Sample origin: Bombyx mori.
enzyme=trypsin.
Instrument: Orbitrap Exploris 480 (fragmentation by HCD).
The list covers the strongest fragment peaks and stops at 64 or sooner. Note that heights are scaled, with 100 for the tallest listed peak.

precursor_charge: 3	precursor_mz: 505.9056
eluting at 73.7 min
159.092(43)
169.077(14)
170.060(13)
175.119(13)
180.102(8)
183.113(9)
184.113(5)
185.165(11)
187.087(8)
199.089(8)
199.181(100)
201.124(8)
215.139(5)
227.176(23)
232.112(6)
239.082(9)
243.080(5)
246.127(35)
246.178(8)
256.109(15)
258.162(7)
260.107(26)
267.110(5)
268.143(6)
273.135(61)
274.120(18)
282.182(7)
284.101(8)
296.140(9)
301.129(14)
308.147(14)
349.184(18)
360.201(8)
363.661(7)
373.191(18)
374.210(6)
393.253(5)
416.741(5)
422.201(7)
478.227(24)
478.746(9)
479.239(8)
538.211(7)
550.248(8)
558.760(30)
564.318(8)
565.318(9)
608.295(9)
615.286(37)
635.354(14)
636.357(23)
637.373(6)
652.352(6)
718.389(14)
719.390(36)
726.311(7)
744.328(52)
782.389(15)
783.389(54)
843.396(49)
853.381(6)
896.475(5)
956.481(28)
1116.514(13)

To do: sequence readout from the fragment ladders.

Given a precursor m/z of 505.9056 and a charge of 3+, the neutral mass equals 1514.695 Da.

The y series is read from the C-terminus and starts from water plus a proton (19.018):
y1 175.119: +156.101 = R
y3 349.184: +174.065 = perhaps S + S
y4 478.227: +129.043 = E
y5 615.286: +137.059 = H
y6 744.328: +129.042 = E
y7 843.396: +99.068 = V
y8 956.481: +113.085 = L/I
y9 1116.514: +160.033 = C(+57.02)
Last y -> MH+ (whole peptide): 399.19 = a gap, left open

Reading, N- to C-terminus: <gap 399.19>C[Carbamidomethyl]LVEHE<gap 174.065>R (unresolved stretches are given as masses). I and L are not distinguished.

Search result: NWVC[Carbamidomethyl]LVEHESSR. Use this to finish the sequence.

NWV weighs 399.191, for the gap of 399.19.
SS weighs 174.064, for the gap of 174.065.
Calculated mass 1514.694 Da; observed 1514.695 Da.

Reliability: secure, 99%
What each peak is:
175.119 → y1
349.184 → y3
478.227 → y4
615.286 → y5
308.147 → y5 2+
744.328 → y6
843.396 → y7
422.201 → y7 2+
956.481 → y8
478.746 → y8 2+
1116.514 → y9
558.760 → y9 2+
608.295 → y10 2+
301.129 → b2
726.311 → y6-H2O
363.661 → y6-H2O 2+
550.248 → y9-NH3 2+
284.101 → b2-NH3
273.135 → a2
232.112 → int(VC[Carbamidomethyl]-CO)
246.127 → int(C[Carbamidomethyl]L-CO)
260.107 → int(VC[Carbamidomethyl])
267.110 → int(EH)
274.120 → int(C[Carbamidomethyl]L)
373.191 → int(VC[Carbamidomethyl]L)
159.092 → imm. W
Likely co-fragmented peptide: LIM[Oxidation]AGNFVK (2+), giving b2 227.176, b3 374.210, y3 393.253, y5 564.318, y6 635.354, y7 782.389